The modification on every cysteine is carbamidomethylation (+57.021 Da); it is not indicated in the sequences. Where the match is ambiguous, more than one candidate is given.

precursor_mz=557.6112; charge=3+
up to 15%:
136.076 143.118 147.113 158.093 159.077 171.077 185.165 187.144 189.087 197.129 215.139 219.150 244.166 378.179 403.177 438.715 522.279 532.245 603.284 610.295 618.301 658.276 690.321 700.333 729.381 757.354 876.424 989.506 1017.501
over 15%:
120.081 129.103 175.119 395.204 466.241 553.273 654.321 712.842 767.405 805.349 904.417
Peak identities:
120.081,F immonium
136.076,Y immonium
158.093,y1-NH3
159.077,int(SA)
171.077,int(TS-H2O)
175.119,y1
187.144,int(IT-CO)
189.087,int(TS)
197.129,int(IT-H2O)
215.139,int(IT)
219.150,a2
378.179,y3-NH3
395.204,y3
403.177,b7 2+
466.241,y4
553.273,y5
654.321,y6
690.321,b6
712.842,y13 2+
767.405,y7
805.349,b7
876.424,a8
904.417,b8
989.506,a9
1017.501,b9
Best hit: FVGRDDDVITSAGYR
Reliability: secure, 99%
Close rivals: none
Theoretical neutral mass: 1669.8060 Da
Cleavages seen: 9 of 14
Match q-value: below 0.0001
Observed mass: 1669.812 Da
Order not shown by the fragments: F1-V2, G3-D6, G13-Y14

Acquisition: Material from Burkholderia sp. H5.7(2011) was analysed. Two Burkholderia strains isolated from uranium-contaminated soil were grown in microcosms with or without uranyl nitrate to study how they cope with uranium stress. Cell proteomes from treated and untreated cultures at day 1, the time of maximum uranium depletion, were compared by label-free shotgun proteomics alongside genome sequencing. Sample conditions: strain: SRS-46; genome: SAMN08567954; material: cells; treatment: untreated (no uranium); dose: 0 µM uranium; time: 1 day; medium: 4 M medium with 0.04% yeast extract. Protease: trypsin. Acquisition instrument: Q Exactive.